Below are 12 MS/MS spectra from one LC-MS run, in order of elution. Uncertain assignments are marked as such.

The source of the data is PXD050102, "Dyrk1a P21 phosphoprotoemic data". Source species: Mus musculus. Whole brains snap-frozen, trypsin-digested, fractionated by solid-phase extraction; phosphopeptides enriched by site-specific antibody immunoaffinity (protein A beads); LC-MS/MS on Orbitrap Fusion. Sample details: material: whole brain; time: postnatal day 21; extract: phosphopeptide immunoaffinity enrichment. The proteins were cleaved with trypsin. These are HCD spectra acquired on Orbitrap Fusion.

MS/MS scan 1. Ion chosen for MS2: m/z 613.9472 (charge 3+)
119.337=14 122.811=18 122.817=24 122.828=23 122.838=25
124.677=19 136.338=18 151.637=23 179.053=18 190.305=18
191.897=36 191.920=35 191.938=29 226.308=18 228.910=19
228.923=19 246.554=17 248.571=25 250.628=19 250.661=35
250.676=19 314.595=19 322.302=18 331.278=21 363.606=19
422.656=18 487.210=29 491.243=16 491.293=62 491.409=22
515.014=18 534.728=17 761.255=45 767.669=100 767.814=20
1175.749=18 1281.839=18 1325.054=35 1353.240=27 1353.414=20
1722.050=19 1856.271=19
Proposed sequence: unassigned
Neutral mass: 1838.820 Da

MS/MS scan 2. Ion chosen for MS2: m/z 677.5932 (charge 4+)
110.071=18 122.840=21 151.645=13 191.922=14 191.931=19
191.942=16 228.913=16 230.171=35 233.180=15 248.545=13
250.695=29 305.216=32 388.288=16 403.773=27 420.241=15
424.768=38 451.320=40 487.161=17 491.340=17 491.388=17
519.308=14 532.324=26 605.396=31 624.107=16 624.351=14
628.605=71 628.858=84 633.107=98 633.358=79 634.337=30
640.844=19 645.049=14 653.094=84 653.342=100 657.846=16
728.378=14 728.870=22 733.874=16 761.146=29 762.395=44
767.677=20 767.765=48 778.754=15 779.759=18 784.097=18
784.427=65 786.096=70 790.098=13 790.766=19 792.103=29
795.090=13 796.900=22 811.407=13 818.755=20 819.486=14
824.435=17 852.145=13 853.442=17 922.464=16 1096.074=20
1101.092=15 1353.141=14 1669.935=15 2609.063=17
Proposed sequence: [+304.2071]-K[+304.2071]S[+79.9663]LGS[+79.9663]GESESESRPGK[+304.2071]
Estimated probability: 85%
Elemental formula: C89[13C]21H188N24[15N]6O43P2; Precursor error: -0.4 ppm; Bonds covered: 5 of 15; Protein: Regulator of G-protein signaling 14 (Rgs14, P97492); Neutral mass: 2706.344 Da
Identified fragments: 305.216: whole tag, 403.773: b2-H3PO4(2+), 424.768: y5(2+), 451.320: y1, 605.396: y3, 640.844: y9(2+), 653.094: p-H3PO4(4+), 653.342: p-H3PO4(4+) 13C, 733.874: y11(2+), 796.900: y13-H3PO4(2+), 853.442: y14-H3PO4(2+)

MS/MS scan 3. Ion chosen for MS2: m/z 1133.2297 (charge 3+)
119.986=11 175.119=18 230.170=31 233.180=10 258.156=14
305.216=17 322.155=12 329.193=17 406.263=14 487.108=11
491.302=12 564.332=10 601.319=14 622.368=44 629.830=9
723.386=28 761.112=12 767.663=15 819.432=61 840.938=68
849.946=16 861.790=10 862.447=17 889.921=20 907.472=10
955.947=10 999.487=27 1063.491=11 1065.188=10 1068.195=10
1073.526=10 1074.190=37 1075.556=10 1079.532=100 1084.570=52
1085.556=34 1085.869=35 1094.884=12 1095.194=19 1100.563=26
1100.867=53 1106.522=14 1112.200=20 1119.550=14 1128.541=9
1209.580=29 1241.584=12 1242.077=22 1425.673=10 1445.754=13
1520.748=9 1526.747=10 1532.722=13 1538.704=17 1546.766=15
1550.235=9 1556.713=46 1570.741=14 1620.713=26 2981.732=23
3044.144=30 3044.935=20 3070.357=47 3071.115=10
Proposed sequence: [+304.2071]-QPLGQAES[+79.9663]EGSSSDEDGSRPLTRLARLR as its M+1 isotope
Estimated probability: 10%
Competing matches: [+304.2071]-TLT[+79.9663]PDST[+79.9663]VTDILGLQPSTSYQVAVSALR 10%; [+304.2071]-TLT[+79.9663]PDSTVT[+79.9663]DILGLQPSTSYQVAVSALR 5%
Neutral mass: 3396.667 Da (M+1 peak)
Identified fragments (best match): 175.119: y1, 305.216: whole tag, 1425.673: y26-NH3(2+)

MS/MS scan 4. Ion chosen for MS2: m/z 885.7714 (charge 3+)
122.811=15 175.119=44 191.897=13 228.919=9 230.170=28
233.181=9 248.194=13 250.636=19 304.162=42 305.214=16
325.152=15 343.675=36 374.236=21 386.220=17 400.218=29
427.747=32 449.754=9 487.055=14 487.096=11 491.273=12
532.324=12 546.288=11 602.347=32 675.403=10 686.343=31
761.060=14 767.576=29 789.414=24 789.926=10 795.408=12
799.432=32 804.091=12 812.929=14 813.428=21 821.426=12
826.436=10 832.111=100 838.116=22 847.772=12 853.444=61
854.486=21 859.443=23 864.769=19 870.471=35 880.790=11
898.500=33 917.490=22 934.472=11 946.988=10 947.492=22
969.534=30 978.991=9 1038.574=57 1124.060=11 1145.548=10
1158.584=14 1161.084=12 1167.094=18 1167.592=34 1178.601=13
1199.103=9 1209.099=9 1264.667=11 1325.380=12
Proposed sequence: [+304.2071]-HEDLVAPS[+79.9663]ASPEPSPPQPLFR
Estimated probability: 80%
Neutral mass: 2654.292 Da
Identified fragments: 175.119: y1, 305.214: whole tag, 343.675: b3(2+), 400.218: b4(2+), 427.747: y7(2+), 449.754: b5(2+), 532.324: y4, 686.343: b3, 799.432: b4, 854.486: y7, 898.500: b5, 969.534: b6, 1038.574: y9, 1264.667: y11

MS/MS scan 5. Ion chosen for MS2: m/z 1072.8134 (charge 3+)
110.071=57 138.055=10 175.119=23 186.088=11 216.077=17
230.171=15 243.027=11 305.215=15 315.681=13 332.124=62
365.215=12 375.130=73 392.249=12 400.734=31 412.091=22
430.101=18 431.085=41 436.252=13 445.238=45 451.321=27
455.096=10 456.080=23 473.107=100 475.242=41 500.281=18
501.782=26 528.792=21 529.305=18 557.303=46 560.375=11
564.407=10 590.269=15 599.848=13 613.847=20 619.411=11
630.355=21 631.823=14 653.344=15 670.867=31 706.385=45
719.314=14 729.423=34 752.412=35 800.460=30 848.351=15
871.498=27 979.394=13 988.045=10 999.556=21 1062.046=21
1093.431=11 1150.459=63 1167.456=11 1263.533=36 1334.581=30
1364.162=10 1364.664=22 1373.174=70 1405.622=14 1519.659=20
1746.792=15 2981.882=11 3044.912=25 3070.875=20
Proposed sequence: unknown
Neutral mass: 3215.418 Da

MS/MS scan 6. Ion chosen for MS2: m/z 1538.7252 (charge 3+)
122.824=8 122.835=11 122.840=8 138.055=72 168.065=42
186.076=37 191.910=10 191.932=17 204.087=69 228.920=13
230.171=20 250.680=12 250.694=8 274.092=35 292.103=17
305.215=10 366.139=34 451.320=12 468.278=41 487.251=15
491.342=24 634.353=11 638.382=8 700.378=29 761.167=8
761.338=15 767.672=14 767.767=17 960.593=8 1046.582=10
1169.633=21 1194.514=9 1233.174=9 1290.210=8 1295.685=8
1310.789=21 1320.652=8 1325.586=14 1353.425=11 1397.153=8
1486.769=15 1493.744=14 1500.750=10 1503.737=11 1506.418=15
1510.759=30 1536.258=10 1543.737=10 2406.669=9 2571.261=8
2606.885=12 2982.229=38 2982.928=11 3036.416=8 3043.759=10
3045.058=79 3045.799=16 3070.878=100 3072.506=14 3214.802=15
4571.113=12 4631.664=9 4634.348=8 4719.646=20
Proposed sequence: [+304.2071]-EGNTEEDDLEEEEDLPAASK[+304.2071]LT[+79.9663]PEDSPALTPPSPFR
Estimated probability: 30%
Competing matches: [+304.2071]-EGNTEEDDLEEEEDLPAAS[+79.9663]K[+304.2071]LTPEDSPALTPPSPFR 25%; [+304.2071]-EGNT[+79.9663]EEDDLEEEEDLPAASK[+304.2071]LTPEDSPALTPPSPFR 5%
The doubt is over which residue is modified.
Neutral mass: 4613.154 Da
Identified fragments (best match): 305.215: whole tag, 700.378: y6, 1169.633: y11, 1194.514: b8, 1233.174: y21-H3PO4(2+), 1397.153: b20-NH3(2+), 1493.744: y14-NH3, 1503.737: b22-H3PO4(2+), 1510.759: y14, 1543.737: b22-H2O(2+)

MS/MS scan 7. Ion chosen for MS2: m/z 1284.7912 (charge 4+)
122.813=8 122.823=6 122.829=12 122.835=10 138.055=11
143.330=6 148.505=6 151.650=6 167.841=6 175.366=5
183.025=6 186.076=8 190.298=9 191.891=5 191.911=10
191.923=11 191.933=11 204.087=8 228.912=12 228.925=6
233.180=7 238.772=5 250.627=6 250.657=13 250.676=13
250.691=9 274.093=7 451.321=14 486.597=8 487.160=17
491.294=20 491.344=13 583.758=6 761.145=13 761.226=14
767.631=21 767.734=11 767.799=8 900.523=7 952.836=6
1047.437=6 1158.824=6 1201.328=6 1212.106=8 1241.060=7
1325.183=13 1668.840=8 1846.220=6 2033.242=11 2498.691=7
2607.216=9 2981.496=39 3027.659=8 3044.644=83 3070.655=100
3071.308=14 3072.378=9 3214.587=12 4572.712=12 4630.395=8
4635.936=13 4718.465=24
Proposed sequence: unassigned
Neutral mass: 5135.136 Da

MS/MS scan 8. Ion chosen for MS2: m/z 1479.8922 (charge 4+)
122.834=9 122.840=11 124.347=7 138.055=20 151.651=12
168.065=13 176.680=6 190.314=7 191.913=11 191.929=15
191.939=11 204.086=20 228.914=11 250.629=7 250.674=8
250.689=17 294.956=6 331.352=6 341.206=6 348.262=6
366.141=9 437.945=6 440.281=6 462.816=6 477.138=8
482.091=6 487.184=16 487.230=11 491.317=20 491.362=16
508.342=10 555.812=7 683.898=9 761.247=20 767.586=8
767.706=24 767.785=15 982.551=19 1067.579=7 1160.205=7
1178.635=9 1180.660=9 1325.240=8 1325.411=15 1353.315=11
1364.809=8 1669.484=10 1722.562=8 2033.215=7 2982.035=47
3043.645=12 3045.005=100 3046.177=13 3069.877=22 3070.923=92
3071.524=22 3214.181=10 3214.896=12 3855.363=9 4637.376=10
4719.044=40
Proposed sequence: unknown
Neutral mass: 5915.540 Da

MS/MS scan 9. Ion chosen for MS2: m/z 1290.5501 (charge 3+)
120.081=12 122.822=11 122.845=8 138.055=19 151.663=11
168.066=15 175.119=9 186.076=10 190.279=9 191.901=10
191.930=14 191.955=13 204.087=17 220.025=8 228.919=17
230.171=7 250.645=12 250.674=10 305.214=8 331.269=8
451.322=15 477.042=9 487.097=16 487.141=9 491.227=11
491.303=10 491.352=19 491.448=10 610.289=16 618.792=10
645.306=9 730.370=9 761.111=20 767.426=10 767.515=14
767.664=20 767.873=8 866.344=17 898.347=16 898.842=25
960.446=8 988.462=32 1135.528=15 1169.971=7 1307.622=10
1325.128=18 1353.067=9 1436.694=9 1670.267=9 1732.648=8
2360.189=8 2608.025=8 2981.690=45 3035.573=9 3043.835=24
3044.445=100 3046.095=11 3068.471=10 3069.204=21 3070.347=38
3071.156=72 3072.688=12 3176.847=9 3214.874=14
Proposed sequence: [+304.2071]-YFDEEFTAQMITIT[+79.9663]PPDQDDSM[+15.9949]EC[+57.0215]VDSER
Estimated probability: 40%
Competing matches: [+304.2071]-YFDEEFTAQMIT[+79.9663]ITPPDQDDSM[+15.9949]EC[+57.0215]VDSER 10%
The doubt is over which residue is modified.
Neutral mass: 3868.628 Da
Identified fragments (best match): 120.081: imm F, 175.119: y1, 305.214: whole tag, 730.370: b3, 866.344: y15-CH4SO(2+), 898.347: y15(2+), 898.842: y15(2+) 13C, 988.462: b5, 1135.528: b6, 1307.622: b8

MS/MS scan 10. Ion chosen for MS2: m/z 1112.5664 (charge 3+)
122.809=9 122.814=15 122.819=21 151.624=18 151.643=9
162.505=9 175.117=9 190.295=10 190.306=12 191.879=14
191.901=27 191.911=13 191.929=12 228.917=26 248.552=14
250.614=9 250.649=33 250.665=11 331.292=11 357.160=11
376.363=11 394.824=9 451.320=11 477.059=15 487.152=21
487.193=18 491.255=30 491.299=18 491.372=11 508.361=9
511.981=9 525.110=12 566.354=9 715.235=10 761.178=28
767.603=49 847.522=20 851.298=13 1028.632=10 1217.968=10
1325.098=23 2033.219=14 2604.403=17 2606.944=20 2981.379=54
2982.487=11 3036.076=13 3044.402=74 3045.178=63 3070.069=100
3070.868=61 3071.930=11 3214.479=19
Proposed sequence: no peptide assigned
Neutral mass: 3334.677 Da

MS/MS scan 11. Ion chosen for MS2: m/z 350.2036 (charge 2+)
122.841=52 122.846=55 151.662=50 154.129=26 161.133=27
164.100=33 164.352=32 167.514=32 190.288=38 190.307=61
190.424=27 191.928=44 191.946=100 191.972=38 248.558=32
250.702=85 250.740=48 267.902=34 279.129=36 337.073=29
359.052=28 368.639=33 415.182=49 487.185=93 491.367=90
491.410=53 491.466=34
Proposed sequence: no reliable match
Neutral mass: 698.393 Da

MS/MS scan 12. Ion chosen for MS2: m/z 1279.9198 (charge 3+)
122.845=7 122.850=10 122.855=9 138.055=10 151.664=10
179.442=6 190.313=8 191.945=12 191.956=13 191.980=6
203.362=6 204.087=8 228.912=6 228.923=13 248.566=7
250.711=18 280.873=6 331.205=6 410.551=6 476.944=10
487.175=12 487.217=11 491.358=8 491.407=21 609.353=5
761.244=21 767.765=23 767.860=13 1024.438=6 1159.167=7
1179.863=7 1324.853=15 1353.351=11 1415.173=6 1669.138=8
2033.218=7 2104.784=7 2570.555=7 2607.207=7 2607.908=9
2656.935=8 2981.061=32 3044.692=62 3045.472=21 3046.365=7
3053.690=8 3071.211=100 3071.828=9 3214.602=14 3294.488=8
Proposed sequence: no peptide assigned
Neutral mass: 3836.738 Da